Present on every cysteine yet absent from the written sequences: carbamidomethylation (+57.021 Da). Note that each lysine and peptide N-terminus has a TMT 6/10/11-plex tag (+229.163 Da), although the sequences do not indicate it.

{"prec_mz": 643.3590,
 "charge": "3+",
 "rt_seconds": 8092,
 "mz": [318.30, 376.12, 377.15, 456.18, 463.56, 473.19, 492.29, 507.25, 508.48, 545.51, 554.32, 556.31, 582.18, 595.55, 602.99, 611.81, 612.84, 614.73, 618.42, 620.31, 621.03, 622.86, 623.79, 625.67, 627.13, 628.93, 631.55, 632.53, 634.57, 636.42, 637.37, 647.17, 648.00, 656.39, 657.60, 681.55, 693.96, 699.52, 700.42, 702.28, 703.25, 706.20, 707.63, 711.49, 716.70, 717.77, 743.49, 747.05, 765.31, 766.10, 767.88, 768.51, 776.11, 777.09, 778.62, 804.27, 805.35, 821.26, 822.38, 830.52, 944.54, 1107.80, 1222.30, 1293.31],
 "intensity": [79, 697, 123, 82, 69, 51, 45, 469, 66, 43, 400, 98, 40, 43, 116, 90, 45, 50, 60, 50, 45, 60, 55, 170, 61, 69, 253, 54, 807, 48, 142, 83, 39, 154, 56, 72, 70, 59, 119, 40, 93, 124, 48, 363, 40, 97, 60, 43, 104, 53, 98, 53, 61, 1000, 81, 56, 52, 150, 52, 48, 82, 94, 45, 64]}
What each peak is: 376.12 is y1 +K; 507.25 is y2 +M; 706.20 is y4 +AQ; 821.26 is y5 +D; 456.18 is b2 +LL; 656.39 is b4 +SL; 743.49 is b5 +S; 830.52 is b6 +S; 944.54 is b7 +N; 554.32 is b8 2+ +Y; 611.81 is b9 2+ +D; 647.17 is b10 2+ +A; 711.49 is b11 2+ +Q; 777.09 is b12 2+ +M; 804.27 is y5-NH3; 602.99 is b9-H2O 2+; 702.28 is b11-H2O 2+; 767.88 is b12-H2O 2+; 377.15 is y1 isotope; 822.38 is y5 isotope
Ranked matches:
1. LLSLSSNYDAQMK [very high, 99%]
Molecular formula: C79[13C]8H144N18[15N]2O26S
Calculated mass: 1927.0490 Da
Precursor error: +3.2 ppm
Cleavages seen: 10 of 12
Measured neutral mass: 1927.055 Da
Residues whose order the peaks leave open: L1-L2, S3-L4

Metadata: The study's record names Homo sapiens and Mus musculus. Sample conditions: material: hippocampus; tmt channels: Ubqln2 knockout and wild type littermates mixed; method: TMT10-plex SPS-MS3, Orbitrap Fusion; fraction: 6. Proteins were digested with trypsin. Peptides were fragmented with CID. Fragment masses are of low resolution, good to about 0.5 m/z.